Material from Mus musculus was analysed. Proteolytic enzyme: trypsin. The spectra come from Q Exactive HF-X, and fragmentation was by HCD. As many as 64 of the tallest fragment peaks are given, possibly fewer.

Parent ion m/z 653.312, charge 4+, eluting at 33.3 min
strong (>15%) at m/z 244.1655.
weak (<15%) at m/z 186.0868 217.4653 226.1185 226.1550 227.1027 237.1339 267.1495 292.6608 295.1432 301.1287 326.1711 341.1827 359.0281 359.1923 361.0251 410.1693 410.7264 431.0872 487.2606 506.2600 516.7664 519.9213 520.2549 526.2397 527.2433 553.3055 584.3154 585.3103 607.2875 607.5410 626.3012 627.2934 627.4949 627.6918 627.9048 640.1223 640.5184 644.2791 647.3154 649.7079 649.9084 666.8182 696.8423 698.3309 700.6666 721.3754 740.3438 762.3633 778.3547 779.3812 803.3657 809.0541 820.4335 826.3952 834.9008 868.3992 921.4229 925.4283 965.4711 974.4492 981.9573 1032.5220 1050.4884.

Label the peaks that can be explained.
ion	m/z
y4+	487.2606
y5+ +P	584.3154
y5++	292.6608
y6+ +H	721.3754
y7+ +V	820.4335
y7++	410.7264
y9+ +PD	1032.5220
y9++	516.7664
y11++ +YH	666.8182
y13++ +PQ	779.3812
y13+++	519.9213
y16++ +NYQ	981.9573
y17++ +H	1050.4884
y17+++	700.6666
y20+++ +PEV	809.0541
b2+ +AN	186.0868
b7+	762.3633
b8+ +Y	925.4283
b9++ +Q	527.2433
y14-NH3++	834.9008
PEV internal	326.1711
PQYH internal	526.2397
y13+++ isotope	520.2549

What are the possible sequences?
ANPEVHNYQPQYHPDVHPSQPR (99%)